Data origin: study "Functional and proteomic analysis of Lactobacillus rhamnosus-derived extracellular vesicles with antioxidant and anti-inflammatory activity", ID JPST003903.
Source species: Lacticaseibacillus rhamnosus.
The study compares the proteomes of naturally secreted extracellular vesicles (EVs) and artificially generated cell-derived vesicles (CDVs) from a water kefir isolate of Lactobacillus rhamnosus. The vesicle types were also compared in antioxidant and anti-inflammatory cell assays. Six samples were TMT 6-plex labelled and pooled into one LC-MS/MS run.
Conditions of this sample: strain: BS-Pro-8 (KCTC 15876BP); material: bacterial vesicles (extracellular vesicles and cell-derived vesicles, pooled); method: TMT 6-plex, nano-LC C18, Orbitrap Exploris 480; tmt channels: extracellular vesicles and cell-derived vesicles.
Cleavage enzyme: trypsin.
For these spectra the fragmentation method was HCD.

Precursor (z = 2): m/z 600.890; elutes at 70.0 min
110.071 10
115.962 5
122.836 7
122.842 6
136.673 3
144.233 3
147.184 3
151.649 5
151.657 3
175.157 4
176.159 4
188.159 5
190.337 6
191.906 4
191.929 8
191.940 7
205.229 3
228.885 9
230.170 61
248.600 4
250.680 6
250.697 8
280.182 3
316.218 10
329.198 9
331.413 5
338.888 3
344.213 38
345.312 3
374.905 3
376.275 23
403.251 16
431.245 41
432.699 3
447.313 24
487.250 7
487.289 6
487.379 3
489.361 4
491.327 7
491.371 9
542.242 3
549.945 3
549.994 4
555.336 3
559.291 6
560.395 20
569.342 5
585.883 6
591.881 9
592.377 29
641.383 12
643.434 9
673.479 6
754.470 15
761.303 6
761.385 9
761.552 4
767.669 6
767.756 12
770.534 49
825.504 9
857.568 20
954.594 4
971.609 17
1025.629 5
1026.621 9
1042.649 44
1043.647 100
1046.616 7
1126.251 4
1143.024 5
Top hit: [TMT6plex]-NSPILAK[TMT6plex]
Posterior probability: 99%
Theoretical neutral mass: 1199.7644 Da
Intensity explained: 46%
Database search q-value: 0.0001
Observed mass: 1199.765 Da
Order not fixed by the main ion series: none
Ion assignments:
| m/z | ion |
|---|---|
| 230.170 | whole tag |
| 770.534 | y5 |
| 431.245 | b2 |
| 344.213 | b1 |
| 592.377 | precursor-17(2+) |
| 447.313 | y2 |
| 376.275 | y1 |
| 560.395 | y3 |
| 857.568 | y6 |
| 403.251 | a2 |
| 754.470 | b5 |
| 641.383 | b4 |
| 316.218 | a1 |
| 591.881 | precursor-18(2+) |
| 825.504 | b6 |
| 673.479 | y4 |